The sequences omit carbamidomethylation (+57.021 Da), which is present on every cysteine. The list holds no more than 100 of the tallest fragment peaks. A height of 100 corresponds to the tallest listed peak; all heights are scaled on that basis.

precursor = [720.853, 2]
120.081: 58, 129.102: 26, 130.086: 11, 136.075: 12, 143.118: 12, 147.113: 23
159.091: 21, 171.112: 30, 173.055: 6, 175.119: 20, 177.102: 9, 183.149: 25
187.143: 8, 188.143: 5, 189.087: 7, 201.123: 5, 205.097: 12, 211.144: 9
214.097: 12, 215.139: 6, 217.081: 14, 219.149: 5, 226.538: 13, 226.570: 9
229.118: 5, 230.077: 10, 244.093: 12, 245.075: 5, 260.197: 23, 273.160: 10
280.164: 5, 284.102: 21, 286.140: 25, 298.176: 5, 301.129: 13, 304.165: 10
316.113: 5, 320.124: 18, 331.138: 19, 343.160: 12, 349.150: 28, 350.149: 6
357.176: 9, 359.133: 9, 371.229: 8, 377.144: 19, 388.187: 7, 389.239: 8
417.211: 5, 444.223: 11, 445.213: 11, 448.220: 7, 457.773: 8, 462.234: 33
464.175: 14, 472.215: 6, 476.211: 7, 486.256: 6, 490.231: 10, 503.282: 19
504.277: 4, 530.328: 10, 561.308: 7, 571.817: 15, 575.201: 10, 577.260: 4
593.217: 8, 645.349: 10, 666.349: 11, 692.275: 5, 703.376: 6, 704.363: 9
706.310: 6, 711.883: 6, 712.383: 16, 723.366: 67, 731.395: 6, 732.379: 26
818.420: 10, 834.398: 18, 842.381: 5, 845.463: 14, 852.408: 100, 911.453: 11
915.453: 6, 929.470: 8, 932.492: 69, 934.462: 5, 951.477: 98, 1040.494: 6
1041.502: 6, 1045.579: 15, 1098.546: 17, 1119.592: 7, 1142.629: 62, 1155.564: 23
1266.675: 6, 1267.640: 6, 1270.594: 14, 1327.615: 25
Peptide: LGDGFVEGYNELK
Estimated probability: 0.99
Molecular formula: C65H97N15O22; Bond coverage: 12 of 12; Source protein: Ion-translocating oxidoreductase complex subunit C (rnfC, H9U9Z4); Residues: 310-322; Organism: Fervidobacterium pennivorans; Measured neutral mass: 1439.691 Da; Residues whose order the peaks leave open: none
Annotation:
147.113	y1
260.197	y2
389.239	y3
503.282	y4
666.349	y5
723.366	y6
852.408	y7
951.477	y8
1098.546	y9
1155.564	y10
1270.594	y11
1327.615	y12
171.112	b2
286.140	b3
343.160	b4
490.231	b5
129.102	y1-H2O
130.086	y1-NH3
371.229	y3-H2O
486.256	y4-NH3
834.398	y7-H2O
472.215	b5-H2O
143.118	a2
462.234	a5
173.055	internal-GD
177.102	internal-GF-CO
201.123	internal-VE-CO
205.097	internal-GF
229.118	internal-VE
230.077	internal-GDG
244.093	internal-NE
304.165	internal-GFV
320.124	internal-DGF
357.176	internal-NEL
377.144	internal-GDGF
464.175	internal-EGYN
120.081	imm. F
136.075	imm. Y

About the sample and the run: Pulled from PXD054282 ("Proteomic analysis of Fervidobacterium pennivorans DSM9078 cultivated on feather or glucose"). In terms of species, the sample is from Fervidobacterium pennivorans DSM 9078. The sample: strain: DSM 9078; genome: CP003260. Cleavage enzyme: trypsin. The data come from Orbitrap Exploris 480.